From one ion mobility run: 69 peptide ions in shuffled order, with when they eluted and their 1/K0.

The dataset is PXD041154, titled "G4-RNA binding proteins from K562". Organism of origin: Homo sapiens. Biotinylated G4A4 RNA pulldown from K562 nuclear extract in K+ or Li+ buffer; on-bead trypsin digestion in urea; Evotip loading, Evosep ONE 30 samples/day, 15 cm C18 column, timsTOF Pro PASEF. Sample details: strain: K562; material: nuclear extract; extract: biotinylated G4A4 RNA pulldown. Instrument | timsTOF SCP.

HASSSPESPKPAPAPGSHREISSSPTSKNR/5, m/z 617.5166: 7.5 min, 1/K0 0.895
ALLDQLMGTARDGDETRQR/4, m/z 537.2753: 28.8 min, 1/K0 0.819
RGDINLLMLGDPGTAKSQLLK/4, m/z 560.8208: 30.9 min, 1/K0 0.893
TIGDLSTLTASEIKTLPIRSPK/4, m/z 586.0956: 32.0 min, 1/K0 0.898
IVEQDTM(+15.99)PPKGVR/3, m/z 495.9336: 11.7 min, 1/K0 0.812
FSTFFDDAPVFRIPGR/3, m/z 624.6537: 39.2 min, 1/K0 0.804
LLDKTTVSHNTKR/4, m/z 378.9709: 7.5 min, 1/K0 0.681
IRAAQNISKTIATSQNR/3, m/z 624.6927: 14.1 min, 1/K0 0.904
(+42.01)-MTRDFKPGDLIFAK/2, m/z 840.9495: 33.1 min, 1/K0 1.095
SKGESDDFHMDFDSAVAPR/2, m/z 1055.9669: 24.2 min, 1/K0 1.134
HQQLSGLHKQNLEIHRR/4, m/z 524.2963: 10.5 min, 1/K0 0.801
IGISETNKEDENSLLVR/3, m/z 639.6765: 21.9 min, 1/K0 0.868
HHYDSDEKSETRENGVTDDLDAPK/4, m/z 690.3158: 12.5 min, 1/K0 0.923
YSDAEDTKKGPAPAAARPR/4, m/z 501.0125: 8.1 min, 1/K0 0.822
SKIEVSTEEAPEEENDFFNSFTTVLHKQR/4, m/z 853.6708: 34.2 min, 1/K0 0.998
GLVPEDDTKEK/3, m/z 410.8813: 12.6 min, 1/K0 0.719
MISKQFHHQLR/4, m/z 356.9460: 9.7 min, 1/K0 0.666
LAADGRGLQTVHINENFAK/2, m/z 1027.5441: 21.3 min, 1/K0 1.171
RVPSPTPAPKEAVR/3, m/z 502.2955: 9.9 min, 1/K0 0.874
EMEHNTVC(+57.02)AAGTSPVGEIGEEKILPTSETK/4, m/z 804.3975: 24.3 min, 1/K0 1.009
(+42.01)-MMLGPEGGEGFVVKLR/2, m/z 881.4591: 40.5 min, 1/K0 1.128
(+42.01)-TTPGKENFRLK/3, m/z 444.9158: 16.5 min, 1/K0 0.730
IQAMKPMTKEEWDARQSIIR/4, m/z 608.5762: 21.2 min, 1/K0 0.864
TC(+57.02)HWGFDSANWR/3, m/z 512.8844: 26.7 min, 1/K0 0.757
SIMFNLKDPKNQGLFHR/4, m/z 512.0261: 25.1 min, 1/K0 0.797
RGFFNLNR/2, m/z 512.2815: 22.3 min, 1/K0 0.834
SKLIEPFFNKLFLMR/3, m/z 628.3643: 38.0 min, 1/K0 0.908
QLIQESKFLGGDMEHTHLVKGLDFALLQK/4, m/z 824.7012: 33.1 min, 1/K0 1.041
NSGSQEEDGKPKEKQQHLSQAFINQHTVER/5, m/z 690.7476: 13.6 min, 1/K0 0.920
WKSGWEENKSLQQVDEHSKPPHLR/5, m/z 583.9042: 18.0 min, 1/K0 0.878
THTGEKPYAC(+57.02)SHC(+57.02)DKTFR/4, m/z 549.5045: 8.1 min, 1/K0 0.820
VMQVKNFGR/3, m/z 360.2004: 15.0 min, 1/K0 0.688
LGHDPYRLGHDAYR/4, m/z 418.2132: 13.9 min, 1/K0 0.774
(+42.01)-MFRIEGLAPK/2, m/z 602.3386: 34.6 min, 1/K0 0.959
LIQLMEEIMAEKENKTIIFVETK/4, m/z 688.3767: 39.0 min, 1/K0 0.882
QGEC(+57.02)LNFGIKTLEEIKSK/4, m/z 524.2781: 30.9 min, 1/K0 0.783
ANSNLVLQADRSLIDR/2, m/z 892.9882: 26.6 min, 1/K0 1.164
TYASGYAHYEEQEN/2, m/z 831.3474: 17.4 min, 1/K0 1.024
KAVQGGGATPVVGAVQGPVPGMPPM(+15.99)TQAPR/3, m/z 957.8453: 22.9 min, 1/K0 1.020
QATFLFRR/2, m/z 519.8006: 20.6 min, 1/K0 0.857
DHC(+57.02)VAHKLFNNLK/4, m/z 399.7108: 16.5 min, 1/K0 0.730
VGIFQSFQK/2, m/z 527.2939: 28.4 min, 1/K0 0.838
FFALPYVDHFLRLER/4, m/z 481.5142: 41.5 min, 1/K0 0.778
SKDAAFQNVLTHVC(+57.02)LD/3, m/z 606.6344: 31.3 min, 1/K0 0.786
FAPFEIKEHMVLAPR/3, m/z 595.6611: 27.9 min, 1/K0 0.879
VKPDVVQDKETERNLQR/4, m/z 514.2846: 11.4 min, 1/K0 0.812
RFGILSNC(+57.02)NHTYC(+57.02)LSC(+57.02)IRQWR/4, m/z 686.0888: 27.1 min, 1/K0 0.939
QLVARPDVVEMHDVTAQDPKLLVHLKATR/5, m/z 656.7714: 24.8 min, 1/K0 0.948
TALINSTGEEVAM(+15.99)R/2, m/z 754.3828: 18.6 min, 1/K0 0.992
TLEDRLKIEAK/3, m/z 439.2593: 17.3 min, 1/K0 0.728
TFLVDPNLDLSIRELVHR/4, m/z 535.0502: 38.6 min, 1/K0 0.771
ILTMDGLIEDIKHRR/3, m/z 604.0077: 31.6 min, 1/K0 0.856
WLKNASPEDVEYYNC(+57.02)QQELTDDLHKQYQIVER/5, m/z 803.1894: 31.0 min, 1/K0 0.994
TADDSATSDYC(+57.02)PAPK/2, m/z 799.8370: 13.6 min, 1/K0 0.981
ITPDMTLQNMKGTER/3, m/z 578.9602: 20.6 min, 1/K0 0.843
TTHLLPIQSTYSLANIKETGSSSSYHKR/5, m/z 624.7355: 23.0 min, 1/K0 0.909
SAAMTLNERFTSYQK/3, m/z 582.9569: 21.7 min, 1/K0 0.822
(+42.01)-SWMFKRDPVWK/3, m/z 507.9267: 32.3 min, 1/K0 0.738
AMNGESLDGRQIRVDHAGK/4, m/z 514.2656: 14.2 min, 1/K0 0.835
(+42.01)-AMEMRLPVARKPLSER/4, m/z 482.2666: 22.6 min, 1/K0 0.775
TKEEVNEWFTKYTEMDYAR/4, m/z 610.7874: 31.0 min, 1/K0 0.823
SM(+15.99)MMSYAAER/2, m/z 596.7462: 17.0 min, 1/K0 0.896
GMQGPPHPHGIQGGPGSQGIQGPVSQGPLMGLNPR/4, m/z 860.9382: 25.6 min, 1/K0 0.913
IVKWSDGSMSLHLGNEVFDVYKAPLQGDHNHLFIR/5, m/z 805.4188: 34.2 min, 1/K0 1.042
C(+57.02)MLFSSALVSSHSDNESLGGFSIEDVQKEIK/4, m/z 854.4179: 38.0 min, 1/K0 1.117
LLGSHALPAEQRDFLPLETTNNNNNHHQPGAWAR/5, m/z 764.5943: 24.9 min, 1/K0 0.963
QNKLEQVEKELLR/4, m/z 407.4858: 27.7 min, 1/K0 0.721
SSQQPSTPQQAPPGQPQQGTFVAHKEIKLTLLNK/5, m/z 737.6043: 22.9 min, 1/K0 0.976
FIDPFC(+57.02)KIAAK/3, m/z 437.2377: 27.8 min, 1/K0 0.752